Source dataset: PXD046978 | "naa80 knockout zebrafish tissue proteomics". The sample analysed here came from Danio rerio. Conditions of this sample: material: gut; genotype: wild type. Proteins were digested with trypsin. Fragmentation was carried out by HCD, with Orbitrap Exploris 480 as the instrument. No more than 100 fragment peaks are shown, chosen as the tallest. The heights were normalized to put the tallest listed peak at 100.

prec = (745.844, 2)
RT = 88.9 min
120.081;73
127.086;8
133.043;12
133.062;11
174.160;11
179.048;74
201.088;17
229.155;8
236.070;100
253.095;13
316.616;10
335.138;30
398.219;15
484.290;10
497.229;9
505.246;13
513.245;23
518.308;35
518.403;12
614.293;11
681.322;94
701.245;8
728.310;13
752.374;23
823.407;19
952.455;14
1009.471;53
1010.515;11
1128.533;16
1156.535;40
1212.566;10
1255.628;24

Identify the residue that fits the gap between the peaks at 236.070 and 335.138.
The spacing comes out at 99.068. That corresponds to valine (V), residue mass 99.068.

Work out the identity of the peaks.
179.048 (y1+ +C[Carbamidomethyl]) | 236.070 (y2+ +G) | 335.138 (y3+ +V) | 398.219 (b3+ +FLH) | 513.245 (b4+ +D) | 752.374 (b7+ +PAA) | 823.407 (b8+ +A) | 952.455 (b9+ +E) | 1009.471 (b10+ +G) | 505.246 (b10++) | 1156.535 (b11+ +F) | 1255.628 (b12+ +V) | 201.088 (internal AE) | 253.095 (internal HD) | 120.081 (immonium F) | 133.043 (immonium C(cam))

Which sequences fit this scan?
FLHDPAAAEGFVGC[Carbamidomethyl], near certain

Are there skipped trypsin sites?
None present.

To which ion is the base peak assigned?
m/z 236.070 is assigned as y2+, that is, the last 2 residues (GC), charge 1+.

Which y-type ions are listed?
y1, y2 and y3.